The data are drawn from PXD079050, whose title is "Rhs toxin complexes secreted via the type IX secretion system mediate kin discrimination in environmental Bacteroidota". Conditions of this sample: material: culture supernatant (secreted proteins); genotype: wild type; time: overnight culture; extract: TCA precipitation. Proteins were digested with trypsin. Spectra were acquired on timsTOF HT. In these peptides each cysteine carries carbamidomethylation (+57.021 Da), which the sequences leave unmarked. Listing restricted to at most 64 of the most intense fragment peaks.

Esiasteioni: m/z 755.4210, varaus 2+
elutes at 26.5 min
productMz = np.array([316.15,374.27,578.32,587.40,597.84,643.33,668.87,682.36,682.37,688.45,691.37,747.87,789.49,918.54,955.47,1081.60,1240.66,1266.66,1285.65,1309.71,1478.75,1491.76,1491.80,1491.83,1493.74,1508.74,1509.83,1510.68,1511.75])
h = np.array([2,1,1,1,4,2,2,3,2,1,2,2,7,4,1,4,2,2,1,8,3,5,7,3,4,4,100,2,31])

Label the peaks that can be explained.
374.27	y3 +KVK
587.40	y5 +GR
688.45	y6 +T
789.49	y7 +T
918.54	y8 +E
1081.60	y9 +Y
597.84	y10^2 +L
1309.71	y11 +D
316.15	b3 +SID
682.36	b12^2
1509.83	precursor

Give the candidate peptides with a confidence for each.
SIDLYETTGRKVK
ID confidence: confident, 99%
Also possible: none

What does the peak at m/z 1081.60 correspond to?
mz=1081.60; ion=y9; description=the last 9 residues (YETTGRKVK), charge 1+